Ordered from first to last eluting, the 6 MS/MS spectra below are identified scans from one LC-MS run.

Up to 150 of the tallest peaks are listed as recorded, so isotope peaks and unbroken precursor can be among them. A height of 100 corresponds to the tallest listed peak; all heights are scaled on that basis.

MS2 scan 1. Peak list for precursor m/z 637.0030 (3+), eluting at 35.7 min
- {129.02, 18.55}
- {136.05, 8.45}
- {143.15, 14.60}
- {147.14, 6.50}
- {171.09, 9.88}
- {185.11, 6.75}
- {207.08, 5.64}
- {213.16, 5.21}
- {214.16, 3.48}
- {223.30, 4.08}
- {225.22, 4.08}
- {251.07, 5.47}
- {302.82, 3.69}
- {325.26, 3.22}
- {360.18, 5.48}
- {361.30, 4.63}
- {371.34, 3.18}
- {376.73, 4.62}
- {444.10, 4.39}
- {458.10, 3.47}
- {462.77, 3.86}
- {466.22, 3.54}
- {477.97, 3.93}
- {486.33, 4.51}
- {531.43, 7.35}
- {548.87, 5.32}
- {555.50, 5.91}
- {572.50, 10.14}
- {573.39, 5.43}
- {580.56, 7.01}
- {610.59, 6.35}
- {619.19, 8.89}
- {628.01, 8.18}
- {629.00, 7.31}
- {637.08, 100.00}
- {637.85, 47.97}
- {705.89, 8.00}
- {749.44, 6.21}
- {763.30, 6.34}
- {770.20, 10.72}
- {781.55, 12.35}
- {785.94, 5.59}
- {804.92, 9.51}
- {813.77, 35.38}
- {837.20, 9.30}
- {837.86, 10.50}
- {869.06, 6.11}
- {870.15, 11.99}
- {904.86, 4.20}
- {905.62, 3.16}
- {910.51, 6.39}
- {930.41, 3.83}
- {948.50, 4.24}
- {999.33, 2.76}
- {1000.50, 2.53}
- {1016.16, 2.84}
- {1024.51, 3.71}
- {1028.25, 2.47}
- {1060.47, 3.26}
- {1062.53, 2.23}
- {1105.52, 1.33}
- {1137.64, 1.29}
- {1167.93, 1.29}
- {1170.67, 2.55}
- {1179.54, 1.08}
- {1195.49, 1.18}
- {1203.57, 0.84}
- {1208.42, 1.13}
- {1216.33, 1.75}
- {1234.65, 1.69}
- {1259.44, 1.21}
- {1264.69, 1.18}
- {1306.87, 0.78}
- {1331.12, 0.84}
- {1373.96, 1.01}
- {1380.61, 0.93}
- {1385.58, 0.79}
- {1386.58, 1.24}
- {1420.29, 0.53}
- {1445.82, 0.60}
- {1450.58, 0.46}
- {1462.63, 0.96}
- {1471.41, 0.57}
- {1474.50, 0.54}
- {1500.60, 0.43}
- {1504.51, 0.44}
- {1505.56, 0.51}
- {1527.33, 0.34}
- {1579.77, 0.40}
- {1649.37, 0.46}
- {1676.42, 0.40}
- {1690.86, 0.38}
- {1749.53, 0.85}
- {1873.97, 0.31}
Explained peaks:
m/z 147.14: y1
m/z 466.22: y3
m/z 770.20: y13++
m/z 813.77: y14++
m/z 870.15: y15++
m/z 580.56: y15+++
m/z 171.09: b2
m/z 371.34: b4
m/z 548.87: b11++
m/z 129.02: y1-H2O
m/z 1264.69: y10-H2O
m/z 143.15: a2
m/z 136.05: imm(Y)
What it could be:
1. GILSAANRLEAAEM[Oxidation]YRK - 0.85
Neutral mass: 1907.987 Da

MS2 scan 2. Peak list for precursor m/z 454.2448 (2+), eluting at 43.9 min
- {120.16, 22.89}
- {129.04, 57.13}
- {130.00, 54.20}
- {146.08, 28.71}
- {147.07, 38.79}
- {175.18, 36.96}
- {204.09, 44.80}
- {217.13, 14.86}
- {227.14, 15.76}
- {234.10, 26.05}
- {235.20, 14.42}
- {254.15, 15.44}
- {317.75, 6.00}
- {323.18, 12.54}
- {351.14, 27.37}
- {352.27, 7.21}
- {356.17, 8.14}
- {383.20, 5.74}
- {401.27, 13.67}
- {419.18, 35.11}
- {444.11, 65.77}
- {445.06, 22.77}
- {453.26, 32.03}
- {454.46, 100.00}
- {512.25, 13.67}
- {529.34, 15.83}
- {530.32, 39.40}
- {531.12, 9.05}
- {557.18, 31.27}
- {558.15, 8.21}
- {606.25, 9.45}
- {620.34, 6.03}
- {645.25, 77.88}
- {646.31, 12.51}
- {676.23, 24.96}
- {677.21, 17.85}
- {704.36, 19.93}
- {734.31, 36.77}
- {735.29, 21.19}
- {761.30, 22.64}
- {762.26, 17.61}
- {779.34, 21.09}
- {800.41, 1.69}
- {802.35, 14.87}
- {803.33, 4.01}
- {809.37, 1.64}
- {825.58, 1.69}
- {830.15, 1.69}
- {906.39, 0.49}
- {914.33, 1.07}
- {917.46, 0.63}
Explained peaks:
m/z 147.07: y1
m/z 204.09: y2
m/z 351.14: y3
m/z 620.34: y5
m/z 734.31: y6
m/z 444.11: b3
m/z 557.18: b4
m/z 704.36: b5
m/z 761.30: b6
m/z 129.04: y1-H2O
m/z 146.08: a1
m/z 120.16: imm(F)
m/z 352.27: y3 13C
m/z 445.06: b3 13C
m/z 558.15: b4 13C
m/z 735.29: y6 13C
What it could be:
1. [Acetyl]-MNRIFGK - 0.99
Neutral mass: 906.475 Da

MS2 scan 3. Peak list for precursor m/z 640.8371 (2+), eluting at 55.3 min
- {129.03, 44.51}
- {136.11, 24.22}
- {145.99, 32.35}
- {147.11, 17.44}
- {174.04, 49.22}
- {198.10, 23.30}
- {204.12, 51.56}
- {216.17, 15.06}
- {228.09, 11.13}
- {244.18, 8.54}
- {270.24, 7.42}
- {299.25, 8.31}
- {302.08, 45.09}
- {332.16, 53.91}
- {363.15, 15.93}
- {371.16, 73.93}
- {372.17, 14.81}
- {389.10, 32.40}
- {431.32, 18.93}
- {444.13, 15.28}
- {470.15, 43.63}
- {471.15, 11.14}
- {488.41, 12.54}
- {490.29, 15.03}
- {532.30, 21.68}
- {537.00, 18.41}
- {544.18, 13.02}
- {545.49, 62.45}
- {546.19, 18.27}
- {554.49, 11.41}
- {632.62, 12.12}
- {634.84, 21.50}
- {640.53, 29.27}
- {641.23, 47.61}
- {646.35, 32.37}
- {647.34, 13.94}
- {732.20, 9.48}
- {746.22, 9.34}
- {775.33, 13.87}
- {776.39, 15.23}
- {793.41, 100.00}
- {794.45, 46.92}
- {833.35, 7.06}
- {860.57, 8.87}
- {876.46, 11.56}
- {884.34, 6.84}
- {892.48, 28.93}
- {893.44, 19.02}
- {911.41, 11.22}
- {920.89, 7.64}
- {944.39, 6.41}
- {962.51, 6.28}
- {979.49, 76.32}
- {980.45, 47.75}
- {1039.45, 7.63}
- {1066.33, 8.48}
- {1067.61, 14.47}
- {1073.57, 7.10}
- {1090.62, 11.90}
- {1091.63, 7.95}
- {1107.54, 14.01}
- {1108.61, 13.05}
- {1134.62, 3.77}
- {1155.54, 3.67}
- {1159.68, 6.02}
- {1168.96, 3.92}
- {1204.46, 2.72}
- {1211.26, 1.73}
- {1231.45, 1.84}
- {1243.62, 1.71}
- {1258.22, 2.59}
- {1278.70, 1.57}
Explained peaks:
m/z 147.11: y1
m/z 204.12: y2
m/z 332.16: y3
m/z 431.32: y4
m/z 532.30: y5
m/z 646.35: y6
m/z 793.41: y7
m/z 892.48: y8
m/z 979.49: y9
m/z 490.29: y9++
m/z 1107.54: y10
m/z 554.49: y10++
m/z 174.04: b1
m/z 302.08: b2
m/z 389.10: b3
m/z 1134.62: b10
m/z 129.03: y1-H2O
m/z 775.33: y7-H2O
m/z 776.39: y7-NH3
m/z 962.51: y9-NH3
m/z 1090.62: y10-NH3
m/z 371.16: b3-H2O
m/z 470.15: b4-H2O
m/z 732.20: b6-NH3
m/z 833.35: b7-NH3
m/z 145.99: a1
m/z 647.34: y6 13C
m/z 794.45: y7 13C
m/z 893.44: y8 13C
m/z 980.45: y9 13C
m/z 1091.63: y10-NH3 13C
What it could be:
1. [Acetyl]-MQSVFNTVKGK - 0.99
Neutral mass: 1279.660 Da

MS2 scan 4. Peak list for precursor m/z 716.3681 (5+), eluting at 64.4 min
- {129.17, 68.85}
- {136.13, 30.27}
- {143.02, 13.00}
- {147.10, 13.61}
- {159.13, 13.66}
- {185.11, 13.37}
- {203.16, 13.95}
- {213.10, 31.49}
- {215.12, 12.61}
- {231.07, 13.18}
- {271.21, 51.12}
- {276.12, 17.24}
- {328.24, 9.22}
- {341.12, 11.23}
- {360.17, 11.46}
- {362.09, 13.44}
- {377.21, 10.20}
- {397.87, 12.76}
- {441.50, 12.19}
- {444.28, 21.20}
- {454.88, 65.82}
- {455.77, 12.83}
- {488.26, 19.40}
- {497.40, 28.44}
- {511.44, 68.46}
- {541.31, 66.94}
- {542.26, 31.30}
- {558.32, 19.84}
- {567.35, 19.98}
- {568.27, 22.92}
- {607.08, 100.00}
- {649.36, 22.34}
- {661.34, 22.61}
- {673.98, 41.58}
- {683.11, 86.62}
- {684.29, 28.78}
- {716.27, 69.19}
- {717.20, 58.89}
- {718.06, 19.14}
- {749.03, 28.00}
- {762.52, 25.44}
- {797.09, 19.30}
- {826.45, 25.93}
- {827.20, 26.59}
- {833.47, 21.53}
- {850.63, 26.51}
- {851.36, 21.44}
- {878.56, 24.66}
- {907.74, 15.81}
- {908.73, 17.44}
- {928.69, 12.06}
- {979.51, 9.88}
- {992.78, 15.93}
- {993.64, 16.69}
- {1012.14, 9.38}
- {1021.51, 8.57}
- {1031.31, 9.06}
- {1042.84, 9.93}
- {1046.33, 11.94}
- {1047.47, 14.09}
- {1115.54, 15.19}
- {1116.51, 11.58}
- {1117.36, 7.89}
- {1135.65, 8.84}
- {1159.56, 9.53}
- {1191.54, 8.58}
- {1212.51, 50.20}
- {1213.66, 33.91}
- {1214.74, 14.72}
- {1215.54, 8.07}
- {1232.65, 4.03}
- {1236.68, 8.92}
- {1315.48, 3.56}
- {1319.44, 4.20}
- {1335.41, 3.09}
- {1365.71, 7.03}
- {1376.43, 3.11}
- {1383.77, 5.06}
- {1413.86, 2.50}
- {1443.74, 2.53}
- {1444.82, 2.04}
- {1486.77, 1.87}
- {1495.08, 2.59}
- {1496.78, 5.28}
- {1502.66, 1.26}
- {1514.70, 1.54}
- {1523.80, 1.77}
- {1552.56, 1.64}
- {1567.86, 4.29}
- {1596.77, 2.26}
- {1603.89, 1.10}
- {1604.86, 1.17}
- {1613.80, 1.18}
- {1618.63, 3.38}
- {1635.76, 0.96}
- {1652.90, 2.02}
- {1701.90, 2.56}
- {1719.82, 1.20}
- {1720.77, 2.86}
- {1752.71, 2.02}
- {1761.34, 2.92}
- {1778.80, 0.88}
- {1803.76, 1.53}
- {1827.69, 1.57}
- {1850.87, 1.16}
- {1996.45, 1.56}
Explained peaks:
m/z 276.12: y2
m/z 444.28: y4
m/z 541.31: y5
m/z 271.21: y5++
m/z 1115.54: y10
m/z 558.32: y10++
m/z 1212.51: y11
m/z 607.08: y11++
m/z 850.63: y15++
m/z 907.74: y16++
m/z 992.78: y18++
m/z 397.87: b6++
m/z 454.88: b7++
m/z 1021.51: b8
m/z 511.44: b8++
m/z 568.27: b9++
m/z 683.11: b11++
m/z 826.45: b14++
m/z 1046.33: b18++
m/z 1567.86: b27++
m/z 1383.77: y25-H2O++
m/z 979.51: b17-H2O++
m/z 215.12: a2
m/z 136.13: imm(Y)
m/z 542.26: y5 13C
m/z 1116.51: y10 13C
m/z 1213.66: y11 13C
What it could be:
1. LEEERHNLITEMVGLNPDFKPPADYKPPATR - 0.99
Neutral mass: 3576.804 Da

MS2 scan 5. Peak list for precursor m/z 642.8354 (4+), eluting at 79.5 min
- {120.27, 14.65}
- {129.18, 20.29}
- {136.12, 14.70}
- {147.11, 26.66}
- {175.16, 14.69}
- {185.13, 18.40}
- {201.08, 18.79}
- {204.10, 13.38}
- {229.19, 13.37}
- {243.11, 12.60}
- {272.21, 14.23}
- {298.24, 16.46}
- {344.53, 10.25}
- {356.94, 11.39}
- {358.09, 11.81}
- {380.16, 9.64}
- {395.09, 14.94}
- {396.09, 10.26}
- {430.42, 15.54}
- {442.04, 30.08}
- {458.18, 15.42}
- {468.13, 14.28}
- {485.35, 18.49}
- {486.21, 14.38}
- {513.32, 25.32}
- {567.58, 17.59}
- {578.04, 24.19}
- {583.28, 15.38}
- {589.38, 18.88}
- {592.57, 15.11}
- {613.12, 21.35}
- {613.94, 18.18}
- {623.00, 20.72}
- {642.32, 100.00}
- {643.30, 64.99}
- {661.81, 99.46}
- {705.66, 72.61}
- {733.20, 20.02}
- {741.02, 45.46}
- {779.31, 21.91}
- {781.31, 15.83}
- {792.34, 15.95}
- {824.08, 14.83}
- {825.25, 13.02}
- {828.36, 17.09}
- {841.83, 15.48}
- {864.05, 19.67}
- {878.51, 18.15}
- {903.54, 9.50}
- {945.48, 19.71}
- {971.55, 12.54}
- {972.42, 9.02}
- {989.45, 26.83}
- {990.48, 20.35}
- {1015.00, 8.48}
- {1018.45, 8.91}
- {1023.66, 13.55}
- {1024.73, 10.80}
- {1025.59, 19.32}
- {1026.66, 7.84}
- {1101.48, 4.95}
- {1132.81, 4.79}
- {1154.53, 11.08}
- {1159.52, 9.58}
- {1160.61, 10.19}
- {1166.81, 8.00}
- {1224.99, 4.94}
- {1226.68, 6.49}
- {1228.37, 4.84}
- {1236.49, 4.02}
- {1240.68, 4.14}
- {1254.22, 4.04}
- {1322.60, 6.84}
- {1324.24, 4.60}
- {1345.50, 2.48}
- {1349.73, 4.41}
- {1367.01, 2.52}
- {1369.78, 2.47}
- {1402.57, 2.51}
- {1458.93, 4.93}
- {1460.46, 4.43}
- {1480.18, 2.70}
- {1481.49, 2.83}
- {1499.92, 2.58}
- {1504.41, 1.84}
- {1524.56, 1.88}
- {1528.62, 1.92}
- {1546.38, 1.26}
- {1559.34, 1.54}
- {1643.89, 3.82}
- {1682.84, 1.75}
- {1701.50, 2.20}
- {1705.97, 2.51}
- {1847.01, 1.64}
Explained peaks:
m/z 147.11: y1
m/z 779.31: y7
m/z 878.51: y8
m/z 1025.59: y9
m/z 513.32: y9++
m/z 1154.53: y10
m/z 578.04: y10++
m/z 613.12: y11++
m/z 1322.60: y12
m/z 661.81: y12++
m/z 705.66: y13++
m/z 741.02: y14++
m/z 1228.37: y22++
m/z 229.19: b2
m/z 989.45: b8
m/z 1159.52: b10
m/z 243.11: y2-H2O
m/z 358.09: y4-NH3
m/z 971.55: b8-H2O
m/z 1015.00: b18-H2O++
m/z 201.08: a2
m/z 972.42: b8-H2O 13C
m/z 990.48: b8 13C
m/z 1026.66: y9 13C
What it could be:
1. IDLQRDFTVASPAEFVTRFGGNK - 0.99
Neutral mass: 2567.312 Da

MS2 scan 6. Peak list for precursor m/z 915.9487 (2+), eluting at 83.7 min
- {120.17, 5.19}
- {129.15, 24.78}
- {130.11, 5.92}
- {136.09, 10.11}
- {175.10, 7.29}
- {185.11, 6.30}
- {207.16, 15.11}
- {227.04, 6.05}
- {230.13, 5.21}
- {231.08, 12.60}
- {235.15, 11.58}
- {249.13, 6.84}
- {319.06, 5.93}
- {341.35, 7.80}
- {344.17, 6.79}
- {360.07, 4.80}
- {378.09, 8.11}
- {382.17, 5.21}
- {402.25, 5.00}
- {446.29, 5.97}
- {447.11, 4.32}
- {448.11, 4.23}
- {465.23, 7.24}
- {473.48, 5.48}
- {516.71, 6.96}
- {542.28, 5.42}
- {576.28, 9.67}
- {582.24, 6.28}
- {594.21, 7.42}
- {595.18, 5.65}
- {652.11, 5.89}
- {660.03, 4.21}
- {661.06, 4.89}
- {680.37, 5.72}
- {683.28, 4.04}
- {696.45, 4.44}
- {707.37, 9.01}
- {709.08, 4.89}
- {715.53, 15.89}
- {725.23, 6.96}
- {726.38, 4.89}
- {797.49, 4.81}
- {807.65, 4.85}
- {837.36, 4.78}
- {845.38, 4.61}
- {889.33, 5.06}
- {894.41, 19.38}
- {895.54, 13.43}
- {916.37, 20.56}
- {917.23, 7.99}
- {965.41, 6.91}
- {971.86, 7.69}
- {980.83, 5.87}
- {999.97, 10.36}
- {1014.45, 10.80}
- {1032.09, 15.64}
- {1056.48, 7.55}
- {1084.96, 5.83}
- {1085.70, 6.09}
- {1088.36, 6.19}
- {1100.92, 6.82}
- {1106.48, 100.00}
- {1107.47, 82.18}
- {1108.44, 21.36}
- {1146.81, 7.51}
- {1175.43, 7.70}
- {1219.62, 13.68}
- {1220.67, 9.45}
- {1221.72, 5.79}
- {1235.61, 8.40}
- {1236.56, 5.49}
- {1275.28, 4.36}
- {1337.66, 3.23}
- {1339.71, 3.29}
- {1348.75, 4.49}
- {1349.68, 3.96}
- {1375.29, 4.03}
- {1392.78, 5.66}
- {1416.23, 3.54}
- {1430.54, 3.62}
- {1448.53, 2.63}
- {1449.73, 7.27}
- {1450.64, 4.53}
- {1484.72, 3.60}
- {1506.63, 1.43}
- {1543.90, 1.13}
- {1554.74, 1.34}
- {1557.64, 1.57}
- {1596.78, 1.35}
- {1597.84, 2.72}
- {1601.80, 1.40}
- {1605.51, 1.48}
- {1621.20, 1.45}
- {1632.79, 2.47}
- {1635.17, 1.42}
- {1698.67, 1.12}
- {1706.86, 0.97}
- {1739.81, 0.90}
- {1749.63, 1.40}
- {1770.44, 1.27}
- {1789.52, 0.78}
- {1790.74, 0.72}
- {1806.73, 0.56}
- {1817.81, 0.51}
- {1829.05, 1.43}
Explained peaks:
m/z 175.10: y1
m/z 894.41: y8
m/z 1106.48: y10
m/z 1219.62: y11
m/z 1348.75: y12
m/z 1449.73: y13
m/z 235.15: b2
m/z 382.17: b3
m/z 725.23: b6
m/z 465.23: b4-H2O
m/z 594.21: b5-H2O
m/z 707.37: b6-H2O
m/z 207.16: a2
m/z 120.17: imm(F)
m/z 136.09: imm(Y)
m/z 895.54: y8 13C
m/z 1107.47: y10 13C
m/z 1220.67: y11 13C
m/z 1349.68: y12 13C
m/z 1450.64: y13 13C
What it could be:
1. SFFTEIPDSPATLSYR - 0.99
Neutral mass: 1829.883 Da

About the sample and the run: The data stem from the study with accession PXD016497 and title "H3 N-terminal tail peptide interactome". The sample was sourced from Xenopus laevis. The study asks why the histone variant H3.3, and in particular its serine 31, is required for Xenopus gastrulation. Biotinylated H3.3 N-terminal tail peptides (wild type, S31A, phospho-mimic S31D) were used as baits in pull-downs from interphase or mitotic Xenopus egg extracts to identify proteins attracted or repelled by the S31 change. Recorded for this sample: material: egg extract; extract: biotinylated H3.3 N-terminal tail peptide pull-down, streptavidin beads. Protease used: trypsin. Spectra from Orbitrap Fusion, fragmentation method HCD. The fragment scans are low resolution (about ±0.5 m/z).